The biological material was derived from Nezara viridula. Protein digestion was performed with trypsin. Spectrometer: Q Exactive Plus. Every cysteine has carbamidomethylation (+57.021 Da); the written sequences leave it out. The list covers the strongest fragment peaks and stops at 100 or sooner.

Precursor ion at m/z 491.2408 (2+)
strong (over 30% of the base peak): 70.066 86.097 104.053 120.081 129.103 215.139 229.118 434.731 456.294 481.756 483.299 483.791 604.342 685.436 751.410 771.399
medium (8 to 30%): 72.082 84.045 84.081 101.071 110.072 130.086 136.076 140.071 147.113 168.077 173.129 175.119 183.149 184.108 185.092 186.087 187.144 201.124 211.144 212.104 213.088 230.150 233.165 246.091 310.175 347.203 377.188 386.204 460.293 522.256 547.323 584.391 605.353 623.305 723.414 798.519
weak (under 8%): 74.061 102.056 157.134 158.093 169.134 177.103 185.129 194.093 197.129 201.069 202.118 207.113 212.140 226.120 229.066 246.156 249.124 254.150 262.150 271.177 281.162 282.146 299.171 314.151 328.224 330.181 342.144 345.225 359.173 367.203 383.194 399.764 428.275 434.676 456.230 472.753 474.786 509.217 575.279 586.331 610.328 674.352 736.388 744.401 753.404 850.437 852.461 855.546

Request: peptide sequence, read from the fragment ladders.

The precursor, m/z 491.2408 with charge state 2+, has neutral mass 980.467 Da.

y series, read from the C-terminus, beginning at water plus a proton (19.018):
y1 147.113: +128.095 = K
y2 310.175: +163.062 = Y
y4 522.256: +212.081 = maybe D + P; order not shown
y5 623.305: +101.049 = T
y6 736.388: +113.083 = L/I
y7 850.437: +114.049 = N
Intact peptide (MH+) less the final y ion: 131.04 = M

b-ion ladder, read starting at the N-terminus, from a single proton (1.007):
b2 246.091: +245.084 = maybe M + N; order not shown
b3 359.173: +113.082 = L/I

Partial sequence: MNLT[212.081]YK. Read L as L or I.

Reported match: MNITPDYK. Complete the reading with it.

The gap of 212.081 is PD, calculated 212.080.
Total: 980.464 Da calculated, 980.467 Da from the precursor.

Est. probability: 99%
Assigned peaks:
y1 147.113
y2 310.175
y4 522.256
y5 623.305
y6 736.388
y7 850.437
b2 246.091
b3 359.173
y1-18 129.103
y1-17 130.086
b2-17 229.066
b3-17 342.144
P immonium 70.066
T immonium 74.061
K-17 immonium 84.081
L/I immonium 86.097
M immonium 104.053
Y immonium 136.076
Probable second peptide in the scan: QTFGSLTAR [z=2] - y1 175.119, y2 246.156, y3 347.203, y5 547.323, y6 604.342, y7 751.410, y8 852.461